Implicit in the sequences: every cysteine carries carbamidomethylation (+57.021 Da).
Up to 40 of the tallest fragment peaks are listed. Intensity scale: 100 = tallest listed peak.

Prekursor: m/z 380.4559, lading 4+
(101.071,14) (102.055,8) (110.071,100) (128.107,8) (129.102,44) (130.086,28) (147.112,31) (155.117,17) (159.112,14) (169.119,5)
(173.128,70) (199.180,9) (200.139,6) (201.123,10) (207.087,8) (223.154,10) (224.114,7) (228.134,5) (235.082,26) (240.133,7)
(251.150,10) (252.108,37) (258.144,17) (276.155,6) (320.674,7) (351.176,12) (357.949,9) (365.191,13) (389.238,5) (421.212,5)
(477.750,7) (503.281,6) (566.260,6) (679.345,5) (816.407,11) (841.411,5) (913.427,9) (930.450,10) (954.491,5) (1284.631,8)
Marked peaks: y1 147.112; y2 276.155; y3 389.238; y4 503.281; y5++ 320.674; y7 841.411; y7++ 421.212; y8 954.491; y8++ 477.750; b2 201.123; y1-H2O 129.102; y1-NH3 130.086; y2-H2O 258.144; a2 173.128; int. NI-CO 200.139; int. HI-CO 223.154; int. NH-CO 224.114; int. NI 228.134; int. HI 251.150; int. NH 252.108; int. VNH 351.176; int. NHI 365.191; imm E 102.055; imm H 110.071
Suggested sequence: TVNHILSNHNIEK
Estimated confidence: 0.99
Modifications: none
Intensity explained: 73%
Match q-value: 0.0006
Protein match: 2-oxoglutarate reductase (DASC09_017610, A0AAV5QID5)
Residues: 411-423
Neutral mass: 1517.794 Da
Order taken from the database: T1-V2, N3-I5, S7-N8

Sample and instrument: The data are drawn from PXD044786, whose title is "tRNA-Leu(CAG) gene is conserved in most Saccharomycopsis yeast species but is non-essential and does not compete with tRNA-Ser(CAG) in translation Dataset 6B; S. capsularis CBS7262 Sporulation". Species of origin: Saccharomycopsis capsularis. The protease here was trypsin. What were the spectra measured on? Q Exactive. The peak lists were processed by MaxQuant, which moves fragments of known charge to their 1+ m/z.